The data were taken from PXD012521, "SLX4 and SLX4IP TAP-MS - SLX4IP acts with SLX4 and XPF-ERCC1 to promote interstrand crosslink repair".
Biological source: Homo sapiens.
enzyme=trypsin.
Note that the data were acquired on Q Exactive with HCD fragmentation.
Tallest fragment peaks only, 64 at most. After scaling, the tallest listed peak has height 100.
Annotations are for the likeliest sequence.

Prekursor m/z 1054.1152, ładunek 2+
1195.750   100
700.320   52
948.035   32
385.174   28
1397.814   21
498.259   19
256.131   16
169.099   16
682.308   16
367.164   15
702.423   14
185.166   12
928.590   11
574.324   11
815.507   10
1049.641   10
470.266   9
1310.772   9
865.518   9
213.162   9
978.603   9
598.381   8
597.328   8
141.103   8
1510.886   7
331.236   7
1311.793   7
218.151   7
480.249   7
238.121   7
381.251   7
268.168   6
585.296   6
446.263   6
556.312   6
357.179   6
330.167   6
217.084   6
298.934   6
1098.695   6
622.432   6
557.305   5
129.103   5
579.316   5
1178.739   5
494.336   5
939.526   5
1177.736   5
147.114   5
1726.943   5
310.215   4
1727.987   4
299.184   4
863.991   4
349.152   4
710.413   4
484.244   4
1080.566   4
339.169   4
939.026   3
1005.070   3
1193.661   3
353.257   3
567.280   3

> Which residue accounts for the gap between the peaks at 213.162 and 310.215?
Subtraction gives 97.053, which matches the residue mass of proline (P) (97.053).

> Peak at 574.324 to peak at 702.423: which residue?
Observed 128.099, residue mass 128.095, matched to lysine (K).

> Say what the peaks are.
147.114 -> y1 +K | 218.151 -> y2 +A | 331.236 -> y3 +L | 446.263 -> y4 +D | 574.324 -> y5 +Q | 702.423 -> y6 +K | 815.507 -> y7 +L | 928.590 -> y8 +L | 1098.695 -> y10 +GL | 1195.750 -> y11 +P | 598.381 -> y11^2 | 1310.772 -> y12 +D | 1397.814 -> y13 +S | 1510.886 -> y14 +L | 863.991 -> y16^2 +SE | 948.035 -> y18^2 +PA | 213.162 -> b2 +VL | 310.215 -> b3 +P | 381.251 -> b4 +A | 597.328 -> b6 +SE | 710.413 -> b7 +L | 129.103 -> y1-H2O | 556.312 -> y5-H2O | 1177.736 -> y11-H2O | 939.026 -> y18-H2O^2 | 939.526 -> y18-NH3^2 | 579.316 -> b6-H2O | 185.166 -> a2 | 353.257 -> a4 | 141.103 -> int(PA-CO) | 169.099 -> int(PA) | 217.084 -> int(SE) | 238.121 -> int(PAS-H2O) | 256.131 -> int(PAS) | 268.168 -> int(PGL) | 330.167 -> int(SEL) | 357.179 -> int(QDL) | 385.174 -> int(PASE) | 494.336 -> int(PGLLL) | 498.259 -> int(PASEL) | 585.296 -> int(PASELS) | 622.432 -> int(PGLLLK) | 1178.739 -> y11-H2O isotope

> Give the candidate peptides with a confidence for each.
* VLPASELSDPGLLLKQDLAK (very strong, 99%)

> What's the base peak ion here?
m/z: 1195.750 | Ion: y11 | Description: the last 11 residues (PGLLLKQDLAK), charge 1+